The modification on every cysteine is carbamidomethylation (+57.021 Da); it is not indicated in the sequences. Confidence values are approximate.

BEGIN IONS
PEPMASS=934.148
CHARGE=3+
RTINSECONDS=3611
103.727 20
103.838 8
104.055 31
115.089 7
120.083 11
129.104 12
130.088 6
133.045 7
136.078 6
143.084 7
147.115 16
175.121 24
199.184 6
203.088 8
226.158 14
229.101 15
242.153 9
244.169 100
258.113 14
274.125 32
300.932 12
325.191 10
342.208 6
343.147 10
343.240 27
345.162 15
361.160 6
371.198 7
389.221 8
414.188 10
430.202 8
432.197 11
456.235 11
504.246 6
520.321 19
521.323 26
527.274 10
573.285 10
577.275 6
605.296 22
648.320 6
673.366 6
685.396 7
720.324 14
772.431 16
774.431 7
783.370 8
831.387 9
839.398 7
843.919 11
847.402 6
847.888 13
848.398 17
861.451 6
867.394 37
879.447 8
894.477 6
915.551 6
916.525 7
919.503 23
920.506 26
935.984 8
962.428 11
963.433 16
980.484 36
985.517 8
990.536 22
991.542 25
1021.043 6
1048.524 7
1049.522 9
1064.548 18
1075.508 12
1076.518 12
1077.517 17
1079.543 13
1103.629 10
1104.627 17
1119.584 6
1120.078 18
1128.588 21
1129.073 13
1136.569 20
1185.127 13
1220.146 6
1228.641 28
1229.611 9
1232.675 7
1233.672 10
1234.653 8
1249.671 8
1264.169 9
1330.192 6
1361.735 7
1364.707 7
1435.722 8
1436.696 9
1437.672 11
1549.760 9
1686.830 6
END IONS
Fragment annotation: 175.121: y1 +R; 389.221: y3 +VD; 504.246: y4 +D; 605.296: y5 +T; 720.324: y6 +D; 867.394: y7 +F; 980.484: y8 +I; 1079.543: y9 +V; 1136.569: y10 +G; 1249.671: y11 +L; 1364.707: y12 +D; 1435.722: y13 +A; 1549.760: y14 +N; 1686.830: y15 +H; 843.919: y15++; 879.447: y16++ +A; 935.984: y17++ +L; 985.517: y18++ +V; 1021.043: y19++ +A; 1064.548: y20++ +S; 1128.588: y21++ +Q; 1185.127: y22++ +I; 1228.641: y23++ +S; 1264.169: y24++ +A; 143.084: b2 +AA; 274.125: b3 +M; 345.162: b4 +A; 432.197: b5 +S; 861.451: b18++; 1119.584: y21-H2O++; 1120.078: y21-NH3++; 1220.146: y23-NH3++; 414.188: b5-H2O; 527.274: b6-H2O; 1233.672: b13-H2O; 1234.653: b13-NH3; 115.089: a2; 361.160: internal AMAS; 104.055: immonium M; 120.083: immonium F
Call: AAMASIQSAVLAHNADLGVIFDTDVDR, 0.99
PTMs: none
Calculated monoisotopic mass: 2799.3861 Da
Matched intensity: 41%
Source protein: Phosphomannomutase/phosphoglucomutase (RAK27_15555, A0AAW9K5Q0)
Location: 251-277
Neutral mass: 2799.422 Da

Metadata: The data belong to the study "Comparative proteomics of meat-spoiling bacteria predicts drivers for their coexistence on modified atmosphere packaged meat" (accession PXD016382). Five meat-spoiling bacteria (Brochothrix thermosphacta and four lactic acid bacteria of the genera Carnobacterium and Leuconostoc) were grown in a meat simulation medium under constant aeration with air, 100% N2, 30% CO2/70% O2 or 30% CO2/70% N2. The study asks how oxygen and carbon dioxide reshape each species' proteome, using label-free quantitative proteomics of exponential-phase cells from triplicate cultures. Experimental condition: material: bacterial cells; medium: meat simulation medium; time: exponential growth phase. Peptides were generated by digestion with trypsin. Instrument and fragmentation method: Q Exactive HF-X, HCD.